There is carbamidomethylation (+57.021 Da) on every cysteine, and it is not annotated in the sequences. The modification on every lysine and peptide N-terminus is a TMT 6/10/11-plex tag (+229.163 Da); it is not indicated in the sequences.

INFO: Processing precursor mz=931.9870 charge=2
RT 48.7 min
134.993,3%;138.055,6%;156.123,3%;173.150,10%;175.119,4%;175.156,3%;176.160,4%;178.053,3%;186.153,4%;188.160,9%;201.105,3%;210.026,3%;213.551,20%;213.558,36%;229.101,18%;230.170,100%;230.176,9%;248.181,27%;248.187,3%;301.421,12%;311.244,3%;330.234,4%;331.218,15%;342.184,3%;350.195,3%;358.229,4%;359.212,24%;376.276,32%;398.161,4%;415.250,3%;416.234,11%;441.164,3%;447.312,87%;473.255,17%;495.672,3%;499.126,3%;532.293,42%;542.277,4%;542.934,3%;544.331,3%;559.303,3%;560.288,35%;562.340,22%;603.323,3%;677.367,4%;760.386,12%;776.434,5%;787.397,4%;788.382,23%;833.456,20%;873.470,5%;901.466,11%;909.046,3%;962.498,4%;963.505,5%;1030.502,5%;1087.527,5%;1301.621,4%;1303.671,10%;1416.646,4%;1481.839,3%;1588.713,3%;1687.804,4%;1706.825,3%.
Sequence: Q(deam)GGSPMIEGVDDAK [98%]
Chemical formula: C73[13C]8H133N17[15N]2O28S; Theoretical neutral mass: 1861.9497 Da; Cleavages seen: 12 of 13; Source protein: Unconventional myosin-Va (Myo5a, Q99104); Order not shown by the fragments: P5-M6
Peaks accounted for: 201.105 int. PM-CO; 229.101 int. PM; 230.170 cleaved tag; 331.218 a1; 342.184 int. PMI; 359.212 b1; 376.276 y1; 416.234 b2; 447.312 y2; 473.255 b3; 532.293 a4; 542.277 b4-H2O; 544.331 y3-H2O; 560.288 b4; 562.340 y3; 677.367 y4; 760.386 a6; 776.434 y5; 788.382 b6; 833.456 y6; 873.470 a7; 901.466 b7; 962.498 y7; 963.505 y7+i; 1030.502 b8; 1087.527 b9; 1301.621 b11; 1303.671 y10; 1416.646 b12

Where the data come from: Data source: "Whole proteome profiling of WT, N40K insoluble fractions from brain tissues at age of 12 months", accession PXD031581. Sampled organism(s): Mus musculus. The sample: run type: fraction series; material: hippocampus; time: 12 months of age; extract: RIPA-insoluble fraction (8 M urea, 2% SDS); tmt mix: wild type and N40K transgenic; fraction: 28. Protease for the digest: trypsin. Setup: Q Exactive HF, HCD.